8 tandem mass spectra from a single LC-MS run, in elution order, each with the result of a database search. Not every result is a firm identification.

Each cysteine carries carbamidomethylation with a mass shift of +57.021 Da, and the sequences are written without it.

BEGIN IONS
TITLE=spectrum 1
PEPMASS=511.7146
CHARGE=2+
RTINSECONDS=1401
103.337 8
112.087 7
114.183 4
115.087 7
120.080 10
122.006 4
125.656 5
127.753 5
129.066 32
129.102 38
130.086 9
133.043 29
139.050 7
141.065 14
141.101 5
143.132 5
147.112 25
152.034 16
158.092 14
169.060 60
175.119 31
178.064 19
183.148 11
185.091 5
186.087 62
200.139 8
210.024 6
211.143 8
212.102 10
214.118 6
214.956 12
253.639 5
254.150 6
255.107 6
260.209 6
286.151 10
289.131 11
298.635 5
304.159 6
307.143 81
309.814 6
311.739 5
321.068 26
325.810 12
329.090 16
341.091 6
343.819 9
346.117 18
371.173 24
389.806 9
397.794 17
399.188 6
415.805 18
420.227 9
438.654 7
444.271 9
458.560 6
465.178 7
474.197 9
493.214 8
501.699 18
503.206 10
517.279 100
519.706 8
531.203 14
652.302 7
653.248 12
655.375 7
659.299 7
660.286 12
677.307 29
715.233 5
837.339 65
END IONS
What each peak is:
- y1 +K, 147.112
- y2 +C, 307.143
- y3 +I, 420.227
- y4 +P, 517.279
- y5 +C, 677.307
- y6 +C, 837.339
- b2 +GQ, 186.087
- b3 +C, 346.117
- y1-H2O, 129.102
- y1-NH3, 130.086
- y2-H2O, 289.131
- y5-NH3, 660.286
- b2-NH3, 169.060
- b3-NH3, 329.090
- a2, 158.092
- internal PI-CO, 183.148
- internal PI, 211.143
- internal CC, 321.068
- internal CPI, 371.173
- internal CCPI, 531.203
- imm(C(cam)), 133.043
Matches:
#1 GQCCPICK [0.99]
Formula: C39H67N13O13S3; Precursor error: +0.3 ppm; Share of listed intensity explained: 58%

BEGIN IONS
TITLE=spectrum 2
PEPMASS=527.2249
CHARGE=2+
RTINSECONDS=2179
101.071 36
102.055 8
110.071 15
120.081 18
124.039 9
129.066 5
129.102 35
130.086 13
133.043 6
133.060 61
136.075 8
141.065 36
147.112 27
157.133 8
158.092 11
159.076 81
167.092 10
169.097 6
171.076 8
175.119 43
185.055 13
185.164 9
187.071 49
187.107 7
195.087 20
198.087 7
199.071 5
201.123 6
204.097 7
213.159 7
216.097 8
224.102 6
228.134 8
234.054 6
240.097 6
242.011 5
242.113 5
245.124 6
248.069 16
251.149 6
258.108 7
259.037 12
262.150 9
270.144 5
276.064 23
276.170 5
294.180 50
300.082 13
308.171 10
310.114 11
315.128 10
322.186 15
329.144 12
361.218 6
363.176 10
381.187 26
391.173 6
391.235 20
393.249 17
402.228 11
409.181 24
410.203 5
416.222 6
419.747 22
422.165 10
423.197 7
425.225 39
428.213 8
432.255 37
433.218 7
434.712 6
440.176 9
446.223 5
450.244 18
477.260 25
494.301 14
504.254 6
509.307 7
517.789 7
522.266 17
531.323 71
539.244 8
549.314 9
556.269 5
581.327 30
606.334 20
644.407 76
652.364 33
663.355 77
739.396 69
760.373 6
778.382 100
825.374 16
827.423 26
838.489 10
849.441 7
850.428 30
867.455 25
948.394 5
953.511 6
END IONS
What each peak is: none
Matches: unidentified
Some peaks fit a peptide that may have been co-isolated: VDGHLVAVSR [z=2] - y1 175.119, y2 262.150, y3 361.218, b4 409.181, y4 432.255, b5 522.266, y5 531.323, y6 644.407, y8 838.489, y9 953.511

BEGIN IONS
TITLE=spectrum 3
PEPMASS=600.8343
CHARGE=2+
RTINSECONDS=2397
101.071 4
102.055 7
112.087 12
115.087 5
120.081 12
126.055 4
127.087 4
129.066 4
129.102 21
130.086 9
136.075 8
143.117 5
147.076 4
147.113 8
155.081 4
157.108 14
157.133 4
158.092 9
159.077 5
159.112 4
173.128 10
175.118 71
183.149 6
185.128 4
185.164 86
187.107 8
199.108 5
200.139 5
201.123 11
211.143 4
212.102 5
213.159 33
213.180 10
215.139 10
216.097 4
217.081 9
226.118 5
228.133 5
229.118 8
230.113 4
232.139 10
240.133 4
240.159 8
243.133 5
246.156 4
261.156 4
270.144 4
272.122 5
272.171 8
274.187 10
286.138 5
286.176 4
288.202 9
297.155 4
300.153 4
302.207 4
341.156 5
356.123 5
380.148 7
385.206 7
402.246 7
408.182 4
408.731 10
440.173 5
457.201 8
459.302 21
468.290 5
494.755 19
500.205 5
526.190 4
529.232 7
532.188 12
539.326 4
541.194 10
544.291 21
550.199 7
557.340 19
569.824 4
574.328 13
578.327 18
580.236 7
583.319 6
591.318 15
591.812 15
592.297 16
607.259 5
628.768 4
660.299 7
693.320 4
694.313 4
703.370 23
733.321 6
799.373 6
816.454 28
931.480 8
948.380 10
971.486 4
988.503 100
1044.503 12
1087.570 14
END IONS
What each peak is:
- y1 +R, 175.118
- y2 +V, 274.187
- y4 +GK, 459.302
- y5 +D, 574.328
- y6 +E, 703.370
- y7 +L, 816.454
- y7²⁺, 408.731
- y8 +D, 931.480
- y9 +G, 988.503
- y9²⁺, 494.755
- y10 +V, 1087.570
- y10²⁺, 544.291
- b2 +IV, 213.159
- b4 +GD, 385.206
- b8, 799.373
- y1-H2O, 157.108
- y1-NH3, 158.092
- a2, 185.164
- internal DL-CO, 201.123
- internal LE-CO, 215.139
- internal DL, 229.118
- internal LE, 243.133
- internal VGD, 272.122
- internal GDL, 286.138
- imm(E), 102.055
- imm(R-NH3), 112.087
Matches:
#1 IVGDLEDGKVR [0.99]
Formula: C51H89N15O18; Precursor error: +2.5 ppm; Share of listed intensity explained: 52%; From protein: Agrin (AGRN, A0A2B4SE78); Residues: 1408-1418

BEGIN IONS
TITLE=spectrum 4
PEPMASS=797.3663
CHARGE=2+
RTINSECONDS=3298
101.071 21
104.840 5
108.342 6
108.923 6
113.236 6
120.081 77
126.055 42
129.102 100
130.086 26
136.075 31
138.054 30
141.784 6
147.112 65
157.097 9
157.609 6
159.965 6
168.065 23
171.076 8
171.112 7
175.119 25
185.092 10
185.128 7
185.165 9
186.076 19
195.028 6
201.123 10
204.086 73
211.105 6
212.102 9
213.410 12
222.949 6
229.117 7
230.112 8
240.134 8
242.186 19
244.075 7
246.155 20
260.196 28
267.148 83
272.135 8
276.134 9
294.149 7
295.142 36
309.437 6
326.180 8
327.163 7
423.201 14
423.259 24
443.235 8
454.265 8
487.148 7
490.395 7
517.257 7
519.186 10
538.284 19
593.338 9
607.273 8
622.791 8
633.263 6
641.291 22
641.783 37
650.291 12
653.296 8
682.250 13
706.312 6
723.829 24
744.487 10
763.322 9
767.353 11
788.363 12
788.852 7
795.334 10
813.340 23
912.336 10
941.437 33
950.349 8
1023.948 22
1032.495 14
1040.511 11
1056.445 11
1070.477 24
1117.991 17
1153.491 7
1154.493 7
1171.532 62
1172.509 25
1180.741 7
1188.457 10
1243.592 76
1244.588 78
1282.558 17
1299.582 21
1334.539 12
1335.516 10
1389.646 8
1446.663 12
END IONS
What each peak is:
- y1 +K, 147.112
- y2 +L, 260.196
- y3 +Y, 423.259
- y4 +D, 538.284
- y6 +CD, 813.340
- y8 +EK, 1070.477
- y9 +T, 1171.532
- y10 +Q, 1299.582
- y10²⁺, 650.291
- y11 +F, 1446.663
- y11²⁺, 723.829
- b2 +FF, 295.142
- b3 +Q, 423.201
- b5 +TE, 653.296
- b8 +KCD, 1056.445
- b10 +DY, 1334.539
- y1-H2O, 129.102
- y1-NH3, 130.086
- y2-H2O, 242.186
- y6-H2O, 795.334
- y9-NH3, 1154.493
- y10-NH3, 1282.558
- y10-H2O²⁺, 641.291
- y10-NH3²⁺, 641.783
- a2, 267.148
- parent-H2O²⁺, 788.363
- parent-NH3²⁺, 788.852
- internal QT-H2O, 212.102
- internal QT, 230.112
- internal FQ, 276.134
- internal KCDD, 519.186
- imm(Q), 101.071
- imm(F), 120.081
- imm(Y), 136.075
Matches:
#1 FFQTEKCDDYLK [0.99]
Formula: C72H104N16O23S; Precursor error: -0.0 ppm; Share of listed intensity explained: 51%; From protein: Deleted in malignant brain tumors 1 protein (Dmbt1, A0A2B4SY77); Residues: 152-163

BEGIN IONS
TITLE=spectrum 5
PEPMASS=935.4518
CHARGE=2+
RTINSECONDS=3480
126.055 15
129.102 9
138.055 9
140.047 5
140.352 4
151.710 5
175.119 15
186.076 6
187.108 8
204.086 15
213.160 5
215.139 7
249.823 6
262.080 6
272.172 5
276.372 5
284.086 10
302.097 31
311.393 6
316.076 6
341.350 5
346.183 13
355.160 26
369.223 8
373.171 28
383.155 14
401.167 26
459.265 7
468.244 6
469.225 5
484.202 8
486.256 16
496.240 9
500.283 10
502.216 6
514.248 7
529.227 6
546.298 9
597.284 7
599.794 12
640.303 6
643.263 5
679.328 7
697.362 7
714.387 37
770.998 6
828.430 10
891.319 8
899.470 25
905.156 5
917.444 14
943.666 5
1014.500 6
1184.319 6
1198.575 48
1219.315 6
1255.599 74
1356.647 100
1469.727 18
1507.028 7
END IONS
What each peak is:
- y1 +R, 175.119
- y3 +GN, 346.183
- y4 +L, 459.265
- y5 +S, 546.298
- y7 +PA, 714.387
- y8 +N, 828.430
- y9 +A, 899.470
- y10 +D, 1014.500
- y12 +PS, 1198.575
- y12²⁺, 599.794
- y13 +G, 1255.599
- y14 +T, 1356.647
- y15 +I, 1469.727
- b3 +EGD, 302.097
- b4 +V, 401.167
- b5 +I, 514.248
- y7-NH3, 697.362
- b3-H2O, 284.086
- b4-H2O, 383.155
- b5-H2O, 496.240
- b6-H2O, 597.284
- a4, 373.171
- a5, 486.256
- internal VI, 213.160
- internal IT, 215.139
Matches:
#1 EGDVITGPSDANPASLGNR [0.99]
Formula: C76H124N24O31; Precursor error: +1.4 ppm; Share of listed intensity explained: 67%; From protein: Collagen alpha-4(VI) chain (Col6a4, A0A2B4S7W0); Residues: 2245-2263

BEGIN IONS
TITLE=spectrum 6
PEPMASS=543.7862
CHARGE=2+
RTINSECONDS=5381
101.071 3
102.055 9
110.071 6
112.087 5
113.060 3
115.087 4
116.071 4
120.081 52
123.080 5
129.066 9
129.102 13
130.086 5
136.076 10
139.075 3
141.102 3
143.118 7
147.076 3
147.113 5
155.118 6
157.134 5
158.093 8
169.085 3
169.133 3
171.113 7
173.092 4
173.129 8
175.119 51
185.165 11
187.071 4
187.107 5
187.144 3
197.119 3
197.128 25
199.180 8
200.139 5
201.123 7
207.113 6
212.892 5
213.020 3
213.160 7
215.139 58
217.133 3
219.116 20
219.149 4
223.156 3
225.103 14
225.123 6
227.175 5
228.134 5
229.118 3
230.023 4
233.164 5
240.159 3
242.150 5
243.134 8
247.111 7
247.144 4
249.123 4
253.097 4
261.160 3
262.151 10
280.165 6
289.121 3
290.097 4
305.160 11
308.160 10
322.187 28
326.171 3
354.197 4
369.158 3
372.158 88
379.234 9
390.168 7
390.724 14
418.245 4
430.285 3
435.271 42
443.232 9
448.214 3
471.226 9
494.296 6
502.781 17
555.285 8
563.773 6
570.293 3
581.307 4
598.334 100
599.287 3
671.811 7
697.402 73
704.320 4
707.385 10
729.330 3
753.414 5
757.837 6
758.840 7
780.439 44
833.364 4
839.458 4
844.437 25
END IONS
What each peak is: none
Matches: no confident match

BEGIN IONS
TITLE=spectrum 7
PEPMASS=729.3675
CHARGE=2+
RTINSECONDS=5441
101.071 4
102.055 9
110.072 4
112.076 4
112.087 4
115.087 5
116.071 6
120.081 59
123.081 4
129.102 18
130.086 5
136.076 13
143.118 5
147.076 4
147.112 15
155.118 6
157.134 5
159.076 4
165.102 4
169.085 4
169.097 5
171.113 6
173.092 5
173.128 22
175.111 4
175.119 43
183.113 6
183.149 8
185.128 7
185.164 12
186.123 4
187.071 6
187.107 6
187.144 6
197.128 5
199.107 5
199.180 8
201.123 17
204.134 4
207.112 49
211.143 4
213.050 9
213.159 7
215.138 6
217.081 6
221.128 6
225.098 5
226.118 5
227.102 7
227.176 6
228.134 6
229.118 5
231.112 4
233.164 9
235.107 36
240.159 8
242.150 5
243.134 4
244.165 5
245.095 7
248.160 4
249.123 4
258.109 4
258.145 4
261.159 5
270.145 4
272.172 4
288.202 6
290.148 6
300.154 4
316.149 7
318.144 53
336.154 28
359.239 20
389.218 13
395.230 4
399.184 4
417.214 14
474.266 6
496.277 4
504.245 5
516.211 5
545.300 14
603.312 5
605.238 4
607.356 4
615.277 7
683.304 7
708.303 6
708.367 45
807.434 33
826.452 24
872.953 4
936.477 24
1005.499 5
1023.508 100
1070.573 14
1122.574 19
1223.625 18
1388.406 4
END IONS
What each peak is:
- y1 +R, 175.119
- y2 +L, 288.202
- y3 +A, 359.239
- y4 +D, 474.266
- y5 +A, 545.300
- y6 +Y, 708.367
- y7 +V, 807.434
- y8 +E, 936.477
- y9 +S, 1023.508
- y10 +V, 1122.574
- y11 +T, 1223.625
- b2 +SF, 235.107
- b3 +T, 336.154
- y9-H2O, 1005.499
- y11-H2O²⁺, 603.312
- b3-H2O, 318.144
- b4-H2O, 417.214
- b5-H2O, 504.245
- a2, 207.112
- internal AL-CO, 157.134
- internal AD-CO, 159.076
- internal VS-H2O, 169.097
- internal TV-CO, 173.128
- internal TV-H2O, 183.113
- internal AL, 185.128
- internal AD, 187.071
- internal VS, 187.107
- internal TV, 201.123
- internal SE, 217.081
- internal FT-CO, 221.128
- internal EV, 229.118
- internal FT-H2O, 231.112
- internal FT, 249.123
- internal ADA, 258.109
- internal DAL, 300.154
- internal VSE, 316.149
- imm(E), 102.055
- imm(R-NH3), 112.087
- imm(F), 120.081
- imm(Y), 136.076
Matches:
#1 SFTVSEVYADALR [0.99]
Formula: C65H100N16O22; Precursor error: +0.4 ppm; Share of listed intensity explained: 66%; From protein: Protein sidekick-1 (SDK1, A0A2B4RTV5); Residues: 854-866

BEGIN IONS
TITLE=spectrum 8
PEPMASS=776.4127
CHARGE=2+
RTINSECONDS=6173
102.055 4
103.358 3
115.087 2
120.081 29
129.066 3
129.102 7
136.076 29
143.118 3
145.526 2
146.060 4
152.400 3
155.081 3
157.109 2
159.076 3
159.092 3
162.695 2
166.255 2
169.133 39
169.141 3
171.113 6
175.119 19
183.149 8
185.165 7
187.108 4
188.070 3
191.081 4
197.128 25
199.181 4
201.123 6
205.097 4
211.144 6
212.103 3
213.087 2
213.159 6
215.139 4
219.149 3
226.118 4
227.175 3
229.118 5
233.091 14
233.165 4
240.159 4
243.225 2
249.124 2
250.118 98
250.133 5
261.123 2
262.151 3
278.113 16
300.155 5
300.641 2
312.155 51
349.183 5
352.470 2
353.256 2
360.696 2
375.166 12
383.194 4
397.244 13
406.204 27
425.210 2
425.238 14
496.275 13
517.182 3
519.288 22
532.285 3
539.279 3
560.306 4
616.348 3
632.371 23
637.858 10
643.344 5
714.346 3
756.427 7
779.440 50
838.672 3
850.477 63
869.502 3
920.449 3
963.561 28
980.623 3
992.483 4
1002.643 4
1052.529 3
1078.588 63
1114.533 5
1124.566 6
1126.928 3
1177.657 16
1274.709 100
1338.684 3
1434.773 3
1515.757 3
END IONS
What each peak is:
- y1 +R, 175.119
- y2 +S, 262.151
- y3 +S, 349.183
- y4 +G, 406.204
- y5 +I, 519.288
- y6 +L, 632.371
- y7 +F, 779.440
- y8 +A, 850.477
- y9 +I, 963.561
- y10 +D, 1078.588
- y11 +V, 1177.657
- y12 +P, 1274.709
- y12²⁺, 637.858
- b2 +NY, 278.113
- b3 +P, 375.166
- b8, 920.449
- y1-H2O, 157.109
- a2, 250.118
- internal IG-CO, 143.118
- internal PV-CO, 169.133
- internal IG, 171.113
- internal PV, 197.128
- internal LI-CO, 199.181
- internal DI-CO, 201.123
- internal LI, 227.175
- internal DI, 229.118
- internal YP, 261.123
- internal DIA, 300.155
- internal PVD, 312.155
- internal PVDI, 425.238
- internal PVDIA, 496.275
- internal PVDIAF, 643.344
- imm(F), 120.081
- imm(Y), 136.076
Matches:
#1 NYPVDIAFLIGSSR [0.99]
Formula: C71H110N18O21; Precursor error: +1.0 ppm; Share of listed intensity explained: 78%; From protein: Collagen alpha-4(VI) chain (Col6a4, A0A2B4RH85); Residues: 6093-6106

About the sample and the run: The sample was obtained from Stylophora pistillata. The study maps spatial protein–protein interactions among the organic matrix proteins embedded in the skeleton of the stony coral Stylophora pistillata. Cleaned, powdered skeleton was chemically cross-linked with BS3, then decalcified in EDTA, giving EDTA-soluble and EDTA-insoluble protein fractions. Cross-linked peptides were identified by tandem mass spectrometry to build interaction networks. The sample: material: skeleton (cleaned skeletal powder); treatment: BS3 cross-linking; extract: EDTA-insoluble skeletal organic matrix. Proteins were subjected to digestion with trypsin. The instrument in this experiment was Q Exactive HF.